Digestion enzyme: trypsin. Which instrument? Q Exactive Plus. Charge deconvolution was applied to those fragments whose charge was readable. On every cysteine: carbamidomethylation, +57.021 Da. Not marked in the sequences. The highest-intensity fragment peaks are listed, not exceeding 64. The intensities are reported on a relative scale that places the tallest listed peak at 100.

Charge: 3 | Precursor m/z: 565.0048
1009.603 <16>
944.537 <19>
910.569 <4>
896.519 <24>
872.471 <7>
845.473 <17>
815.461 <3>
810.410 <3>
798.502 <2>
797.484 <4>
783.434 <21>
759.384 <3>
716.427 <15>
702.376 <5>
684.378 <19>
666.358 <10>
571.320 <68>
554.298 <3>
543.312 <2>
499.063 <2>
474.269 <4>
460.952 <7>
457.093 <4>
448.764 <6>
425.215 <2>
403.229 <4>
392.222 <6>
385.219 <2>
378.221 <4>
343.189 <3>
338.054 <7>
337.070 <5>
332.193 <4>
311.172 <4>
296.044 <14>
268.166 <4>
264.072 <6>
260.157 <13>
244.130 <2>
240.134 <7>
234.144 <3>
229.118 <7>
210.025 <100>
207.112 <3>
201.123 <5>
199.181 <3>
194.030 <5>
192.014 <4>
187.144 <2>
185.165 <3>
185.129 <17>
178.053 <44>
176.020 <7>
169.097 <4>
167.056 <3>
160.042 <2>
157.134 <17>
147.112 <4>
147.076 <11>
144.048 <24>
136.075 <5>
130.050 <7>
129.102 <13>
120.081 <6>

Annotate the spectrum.
129.10 (y1-18) | 147.11 (y1) | 240.13 (internal PAA) | 244.13 (b3) | 311.17 (internal PAAA) | 332.19 (y3) | 385.22 (y4-18) | 392.22 (b8^2+) | 403.23 (y4) | 425.22 (internal PAAAN) | 448.76 (b9^2+) | 474.27 (y5) | 554.30 (y6-17) | 571.32 (y6) | 666.36 (b7-18) | 783.43 (b8) | 797.48 (y8) | 896.52 (b9) | 910.57 (y9) | 1009.60 (b10)

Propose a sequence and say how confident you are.
SGVKPNTVLLIPAAANK - high